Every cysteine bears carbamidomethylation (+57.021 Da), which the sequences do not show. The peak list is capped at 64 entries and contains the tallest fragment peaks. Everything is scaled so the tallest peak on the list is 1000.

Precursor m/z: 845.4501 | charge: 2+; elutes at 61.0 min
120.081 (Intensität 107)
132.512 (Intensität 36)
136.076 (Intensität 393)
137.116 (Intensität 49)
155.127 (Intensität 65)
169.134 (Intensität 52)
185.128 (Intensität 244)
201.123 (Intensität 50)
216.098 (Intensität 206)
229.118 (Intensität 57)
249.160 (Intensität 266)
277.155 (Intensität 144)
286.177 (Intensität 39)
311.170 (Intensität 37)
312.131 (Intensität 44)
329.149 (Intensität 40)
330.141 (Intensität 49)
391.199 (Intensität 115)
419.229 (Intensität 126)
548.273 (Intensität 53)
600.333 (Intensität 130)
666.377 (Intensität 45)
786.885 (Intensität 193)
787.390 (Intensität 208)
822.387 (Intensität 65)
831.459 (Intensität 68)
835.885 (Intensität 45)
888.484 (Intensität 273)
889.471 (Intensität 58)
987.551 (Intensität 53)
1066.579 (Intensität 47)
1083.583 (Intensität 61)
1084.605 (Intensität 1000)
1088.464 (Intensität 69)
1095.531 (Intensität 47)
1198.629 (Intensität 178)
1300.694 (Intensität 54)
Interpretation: YLNTNPVGGLLEYAR[+10.0083] (prob. 99%)
PTMs: a heavy SILAC label on R15 | Elemental formula: C70[13C]6H118N16[15N]4O23 | Precursor mass error: +5.6 ppm | Cleavages seen: 9 of 14 | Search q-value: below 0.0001 | Protein match: Double-stranded RNA-specific adenosine deaminase (ADAR, P55265) | Residues: 722-736
Identified fragments:
  136.076 immonium Y
  185.128 y1
  216.098 internal-NT
  249.160 a2
  277.155 b2
  311.170 internal-NPV
  312.131 internal-NTN-H2O
  330.141 internal-NTN
  391.199 b3
  419.229 y3
  548.273 y4
  831.459 y7
  888.484 y8
  987.551 y9
  1084.605 y10

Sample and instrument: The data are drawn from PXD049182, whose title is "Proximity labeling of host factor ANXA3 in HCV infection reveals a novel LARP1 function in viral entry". The study looks for host proteins near annexin A3 (ANXA3) in hepatitis C virus-infected hepatoma cells, using BioID2 proximity labeling with SILAC quantification. ANXA3-BioID2 or BioID2-only cells, HCV-infected or uninfected, were biotin-labeled. The sample: organism: Homo sapiens; hepatitis C virus; strain: Huh7.5; material: cell lysate streptavidin pull-down; extract: biotinylated proteins, streptavidin enrichment, in-gel trypsin digest. Protease used: trypsin. Spectra were acquired by HCD fragmentation; the instrument was Q Exactive.